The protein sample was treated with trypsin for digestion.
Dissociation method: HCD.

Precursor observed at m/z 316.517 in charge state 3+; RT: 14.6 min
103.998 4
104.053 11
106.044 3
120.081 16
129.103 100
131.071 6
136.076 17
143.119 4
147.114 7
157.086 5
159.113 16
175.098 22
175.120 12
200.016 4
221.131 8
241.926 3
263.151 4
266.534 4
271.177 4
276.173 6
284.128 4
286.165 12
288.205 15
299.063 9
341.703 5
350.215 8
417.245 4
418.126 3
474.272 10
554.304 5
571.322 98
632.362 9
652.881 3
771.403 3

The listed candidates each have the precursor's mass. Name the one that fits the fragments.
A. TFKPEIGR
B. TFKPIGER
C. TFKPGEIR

C (TFKPGEIR). The b and y ion matches total 5 for A, 5 for B and 7 for C.

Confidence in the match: 0.99
Annotated peaks:
175.120 y1
288.205 y2
417.245 y3
571.322 y5
286.165 y5²⁺
350.215 y6²⁺
474.272 b4
271.177 y2-NH3
554.304 y5-NH3
341.703 y6-NH3²⁺
221.131 a2
276.173 int FK
284.128 int PGE
120.081 F immonium